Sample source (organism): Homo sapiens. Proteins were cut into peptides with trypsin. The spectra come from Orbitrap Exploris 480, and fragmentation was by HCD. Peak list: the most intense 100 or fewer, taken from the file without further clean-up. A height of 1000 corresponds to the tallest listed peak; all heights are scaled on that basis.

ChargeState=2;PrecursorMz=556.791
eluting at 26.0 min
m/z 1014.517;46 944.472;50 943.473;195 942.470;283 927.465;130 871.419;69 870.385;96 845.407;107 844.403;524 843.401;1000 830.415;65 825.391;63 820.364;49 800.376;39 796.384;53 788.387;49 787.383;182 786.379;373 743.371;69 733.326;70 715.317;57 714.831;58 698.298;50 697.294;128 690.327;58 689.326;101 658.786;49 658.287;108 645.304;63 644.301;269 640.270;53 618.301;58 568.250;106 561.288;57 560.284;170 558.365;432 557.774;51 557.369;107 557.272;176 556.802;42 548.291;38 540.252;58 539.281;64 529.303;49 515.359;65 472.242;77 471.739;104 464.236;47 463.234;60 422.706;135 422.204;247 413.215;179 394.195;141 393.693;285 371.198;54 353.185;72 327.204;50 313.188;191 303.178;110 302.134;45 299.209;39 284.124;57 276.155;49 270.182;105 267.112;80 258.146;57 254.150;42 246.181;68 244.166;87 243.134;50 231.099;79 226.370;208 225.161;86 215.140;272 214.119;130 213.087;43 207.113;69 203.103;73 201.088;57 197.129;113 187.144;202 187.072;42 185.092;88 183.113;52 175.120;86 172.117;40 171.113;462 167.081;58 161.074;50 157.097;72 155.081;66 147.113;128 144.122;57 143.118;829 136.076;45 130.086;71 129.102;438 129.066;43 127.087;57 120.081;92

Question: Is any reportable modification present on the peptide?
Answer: No modifications to list.

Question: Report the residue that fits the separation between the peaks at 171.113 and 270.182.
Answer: Gap: 99.069 | Match: valine (V) | Residue mass: 99.068

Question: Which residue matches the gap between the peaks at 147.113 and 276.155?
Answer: The peaks are 129.042 apart, matching glutamate (E) with residue mass 129.043.

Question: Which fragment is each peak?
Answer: 147.113 y1, 276.155 y2, 413.215 y3, 560.284 y4, 689.326 y5, 786.379 y6, 393.693 y6^2, 843.401 y7, 422.204 y7^2, 942.470 y8, 471.739 y8^2, 171.113 b2, 270.182 b3, 327.204 b4, 129.102 y1-H2O, 130.086 y1-NH3, 258.146 y2-H2O, 825.391 y7-H2O, 143.118 a2, 299.209 a4, 127.087 int GP-CO, 155.081 int GP, 157.097 int VG, 254.150 int VGP, 284.124 int GPE, 640.270 int PEFHE, 120.081 F immonium, 144.122 a2+i, 172.117 b2+i, 394.195 y6^2+i, 422.706 y7^2+i, 472.242 y8^2+i, 561.288 y4+i, 690.327 y5+i, 787.383 y6+i, 788.387 y6+2i, 844.403 y7+i, 845.407 y7+2i, 943.473 y8+i, 944.472 y8+2i

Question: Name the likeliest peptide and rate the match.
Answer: GLVGPEFHEK (very strong)